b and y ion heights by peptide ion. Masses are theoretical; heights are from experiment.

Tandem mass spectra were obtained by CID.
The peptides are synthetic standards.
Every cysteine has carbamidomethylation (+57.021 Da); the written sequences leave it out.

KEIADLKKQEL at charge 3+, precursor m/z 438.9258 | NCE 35
132.102 1 y1
186.118 1 b3++
221.637 1 b4++
258.145 1 b2
259.153 1 y4++
261.145 1 y2
279.150 1 b5++
323.200 4 y5++
371.229 5 b3
379.742 100 y6++
389.203 1 y3
399.740 1 b7++
437.256 1 y7++
442.266 1 b4
463.787 1 b8++
472.774 1 y8++
517.298 3 y4
527.816 1 b9++
529.316 6 y9++
557.293 27 b5
592.338 4 b10++
593.838 19 y10++
645.393 2 y5
670.377 1 b6
758.477 1 y6
798.472 1 b7
873.504 1 y7
926.567 1 b8
944.541 1 y8
1057.625 1 y9

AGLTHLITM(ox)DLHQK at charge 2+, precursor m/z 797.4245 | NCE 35
242.150 4 b3
275.171 13 y2
343.198 5 b4
404.240 3 b8++
412.230 21 y3
480.257 29 b5
501.258 21 y8++
525.314 47 y4
535.271 10 b10++
591.813 18 b11++
593.341 90 b6
626.329 56 y10++
640.341 31 y5
660.342 17 b12++
676.853 64 y11++
706.425 79 b7
724.372 100 b13++
733.395 89 y12++
807.472 10 b8
888.424 76 y7
954.508 18 b9
1001.508 93 y8
1069.535 58 b10
1114.593 54 y9
1182.619 37 b11
1251.651 16 y10
1319.678 36 b12
1352.699 3 y11
1447.736 8 b13
1465.783 2 y12

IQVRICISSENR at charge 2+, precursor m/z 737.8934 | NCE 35
242.150 13 b2
289.162 33 y2
341.218 4 b3
353.180 1 y6++
418.204 3 y3
433.195 2 y7++
442.263 5 b7++
489.737 3 y8++
497.319 74 b4
505.237 12 y4
529.295 2 b9++
567.788 13 y9++
592.269 24 y5
610.404 13 b5
617.322 16 y10++
650.838 9 b11++
681.351 34 y11++
705.353 100 y6
770.434 12 b6
865.383 34 y7
883.518 21 b7
970.550 19 b8
978.467 40 y8
1057.582 11 b9
1134.568 2 y9
1186.625 85 b10
1233.637 3 y10
1300.668 32 b11

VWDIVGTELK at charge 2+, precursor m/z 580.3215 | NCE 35
260.197 3 y2
274.158 1 y5++
286.155 31 b2
389.239 3 y3
401.182 23 b3
437.748 1 y8++
490.287 7 y4
514.266 18 b4
530.787 6 y9++
547.309 46 y5
613.334 19 b5
646.377 38 y6
670.356 4 b6
759.461 18 y7
771.404 2 b7
874.488 100 y8
900.446 2 b8
1013.530 4 b9
1060.567 5 y9

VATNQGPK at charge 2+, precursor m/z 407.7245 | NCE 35
147.113 13 y1
171.113 8 b2
215.126 10 y4++
244.166 12 y2
272.148 12 y5++
272.160 12 b3
301.187 2 y3
322.672 21 y6++
358.190 12 y7++
386.203 100 b4
429.246 4 y4
514.262 4 b5
543.289 13 y5
571.283 34 b6
644.336 11 y6
668.336 7 b7
715.373 2 y7

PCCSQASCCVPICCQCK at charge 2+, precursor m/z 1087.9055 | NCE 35
418.121 1 b3
505.153 3 b4
595.233 2 y4
633.212 2 b5
704.249 3 b6
736.285 2 y11++
755.263 16 y5
791.281 4 b7
868.347 9 y6
879.348 2 y14++
951.312 15 b8
959.364 13 y15++
965.400 100 y7
1064.469 7 y8
1210.411 41 b10
1224.499 4 y9
1307.464 1 b11
1384.530 9 y10
1420.548 12 b12
1471.562 12 y11
1542.599 12 y12
1580.578 1 b13
1740.609 2 b14
1757.690 3 y14
1917.720 3 y15

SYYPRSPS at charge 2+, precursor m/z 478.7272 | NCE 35
203.103 1 y2
251.103 32 b2
272.148 1 y5++
290.135 1 y3
353.680 48 y6++
377.680 1 b6++
414.166 44 b3
426.206 3 b7++
435.211 1 y7++
446.236 2 y4
511.219 1 b4
543.289 100 y5
667.320 1 b5
706.352 77 y6
754.352 2 b6
851.405 1 b7
869.415 1 y7

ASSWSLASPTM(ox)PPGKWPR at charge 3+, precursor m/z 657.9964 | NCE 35
246.108 1 b3
272.172 1 y2
322.187 1 y5++
419.240 7 y7++
432.188 5 b4
458.251 4 y3
492.758 3 y8++
519.220 6 b5
543.282 6 y9++
586.346 3 y4
591.808 77 y10++
632.304 21 b6
635.324 100 y11++
643.367 7 y5
670.843 90 y12++
703.341 12 b7
727.385 39 y13++
740.420 7 y6
757.869 2 b15++
770.901 98 y14++
790.373 10 b8
837.473 10 y7
863.940 18 y15++
887.426 4 b9
899.435 3 b17++
907.456 12 y16++
950.972 1 y17++
984.508 1 y8
988.473 1 b10
1085.556 1 y9
1135.509 2 b11
1182.609 1 y10
1232.562 1 b12
1269.641 1 y11
1453.762 1 y13

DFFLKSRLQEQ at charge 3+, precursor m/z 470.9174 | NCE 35
147.076 6 y1
263.103 22 b2
276.119 2 y2
326.179 1 b5++
337.185 2 y5++
380.701 2 y6++
404.178 1 y3
410.171 5 b3
444.749 6 y7++
501.291 20 y8++
504.287 2 b8++
517.262 1 y4
523.255 2 b4
568.317 13 b9++
574.825 100 y9++
632.838 52 b10++
648.359 2 y10++
651.350 1 b5
673.363 1 y5
738.382 1 b6
760.395 1 y6
888.490 1 y7
894.483 1 b7
1007.567 1 b8
1135.626 1 b9